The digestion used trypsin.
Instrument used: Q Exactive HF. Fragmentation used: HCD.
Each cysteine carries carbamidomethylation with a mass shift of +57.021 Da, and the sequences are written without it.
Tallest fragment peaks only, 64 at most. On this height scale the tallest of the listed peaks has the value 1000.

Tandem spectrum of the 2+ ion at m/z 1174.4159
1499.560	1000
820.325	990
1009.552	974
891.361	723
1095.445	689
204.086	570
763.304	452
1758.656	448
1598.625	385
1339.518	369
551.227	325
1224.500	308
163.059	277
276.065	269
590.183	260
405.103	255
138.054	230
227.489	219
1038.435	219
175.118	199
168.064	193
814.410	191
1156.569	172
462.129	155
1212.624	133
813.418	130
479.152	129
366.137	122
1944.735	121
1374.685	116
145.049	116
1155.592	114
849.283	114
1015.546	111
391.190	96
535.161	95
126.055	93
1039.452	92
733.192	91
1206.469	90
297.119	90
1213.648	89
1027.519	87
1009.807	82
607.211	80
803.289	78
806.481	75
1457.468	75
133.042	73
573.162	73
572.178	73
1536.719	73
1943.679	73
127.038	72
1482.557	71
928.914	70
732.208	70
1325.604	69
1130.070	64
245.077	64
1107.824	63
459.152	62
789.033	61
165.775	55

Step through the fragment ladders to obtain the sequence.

Neutral mass 2346.817 Da (precursor m/z 1174.4159, 2+).

y series, read from the C-terminus, beginning at water plus a proton (19.018):
y1 175.118: +156.100 = R
y3 391.190: +216.072 = a gap that fits D + T, or E + S (order open)
y4 551.227: +160.037 = C(+57.02)
y6 763.304: +212.077 = a gap that fits D + P (order open)
y7 820.325: +57.021 = G
y8 891.361: +71.036 = A
y9 1038.435: +147.074 = F
y10 1095.445: +57.010 = G
y11 1224.500: +129.055 = E
y12 1339.518: +115.018 = D
y13 1499.560: +160.042 = C(+57.02)
y14 1598.625: +99.065 = V
y15 1758.656: +160.031 = C(+57.02)
Last y ion to MH+: 589.17 = residues not identified by this step

The b ions, taken from the N-terminus, build up from a proton (1.007):
b2 276.065: +275.058 = a gap that fits C(+57.02) + D (order open)
b3 405.103: +129.038 = E
b4 462.129: +57.026 = G
b5 590.183: +128.054 = Q
b7 849.283: +259.100 = a gap that fits C(+57.02) + V, or M + Q (order open)
b? 1457.468: +608.185 = residues not identified by this step

Combined: <275.058>EGQCVCDEGFAG<212.077>C<216.072>R. These steps give only the mass of each gap.

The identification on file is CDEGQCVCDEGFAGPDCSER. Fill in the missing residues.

C(+57.02)D accounts for the 275.058 gap (calc. 275.058).
PD accounts for the 212.077 gap (calc. 212.080).
SE accounts for the 216.072 gap (calc. 216.075).
Its calculated mass is 2346.825 Da, and the precursor gives 2346.817.

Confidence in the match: very high
Annotated peaks: y1+ at 175.118; y3+ at 391.190; y4+ at 551.227; y6+ at 763.304; y7+ at 820.325; y8+ at 891.361; y9+ at 1038.435; y10+ at 1095.445; y11+ at 1224.500; y12+ at 1339.518; y13+ at 1499.560; y14+ at 1598.625; y15+ at 1758.656; b2+ at 276.065; b3+ at 405.103; b4+ at 462.129; b5+ at 590.183; b7+ at 849.283; b12+ at 1457.468; y7-NH3+ at 803.289; y11-H2O+ at 1206.469; b5-H2O+ at 572.178; b5-NH3+ at 573.162; b6-H2O+ at 732.208; b6-NH3+ at 733.192; a1+ at 133.042; int. DE at 245.077; int. CVCD at 535.161